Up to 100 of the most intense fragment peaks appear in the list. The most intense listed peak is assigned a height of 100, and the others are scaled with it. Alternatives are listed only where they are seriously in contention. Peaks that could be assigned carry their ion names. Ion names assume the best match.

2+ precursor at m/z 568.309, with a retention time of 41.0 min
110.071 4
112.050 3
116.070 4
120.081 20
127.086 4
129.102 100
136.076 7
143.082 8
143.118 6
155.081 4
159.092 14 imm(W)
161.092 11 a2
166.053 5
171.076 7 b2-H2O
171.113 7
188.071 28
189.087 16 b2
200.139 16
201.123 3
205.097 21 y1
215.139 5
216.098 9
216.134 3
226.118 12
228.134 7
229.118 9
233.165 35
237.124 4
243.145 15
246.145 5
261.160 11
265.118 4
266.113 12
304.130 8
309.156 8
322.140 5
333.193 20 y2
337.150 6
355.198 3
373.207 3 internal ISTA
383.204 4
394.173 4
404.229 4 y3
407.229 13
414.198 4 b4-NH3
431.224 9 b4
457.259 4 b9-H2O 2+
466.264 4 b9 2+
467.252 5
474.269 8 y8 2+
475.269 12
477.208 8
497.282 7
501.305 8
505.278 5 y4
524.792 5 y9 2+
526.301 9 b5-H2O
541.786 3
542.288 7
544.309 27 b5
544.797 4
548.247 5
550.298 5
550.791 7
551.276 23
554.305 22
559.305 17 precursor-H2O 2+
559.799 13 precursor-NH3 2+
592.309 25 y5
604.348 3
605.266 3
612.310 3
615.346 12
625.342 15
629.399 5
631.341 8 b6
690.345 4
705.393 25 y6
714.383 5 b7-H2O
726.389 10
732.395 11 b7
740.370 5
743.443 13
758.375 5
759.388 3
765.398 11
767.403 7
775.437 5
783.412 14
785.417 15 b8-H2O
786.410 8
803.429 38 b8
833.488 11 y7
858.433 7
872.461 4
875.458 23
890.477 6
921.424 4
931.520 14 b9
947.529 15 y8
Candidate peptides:
1. STNKISTAKW 0.99
Modified residues: none; Monoisotopic mass: 1134.6033 Da; Bond coverage: 9 of 9; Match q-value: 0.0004; Protein: Interleukin-33 (IL33, O95760); Order taken from the database: none

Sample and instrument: The sample comes from Homo sapiens. Digestion enzyme: none used. The measurements used Orbitrap Fusion Lumos as the mass spectrometer and HCD for fragmentation.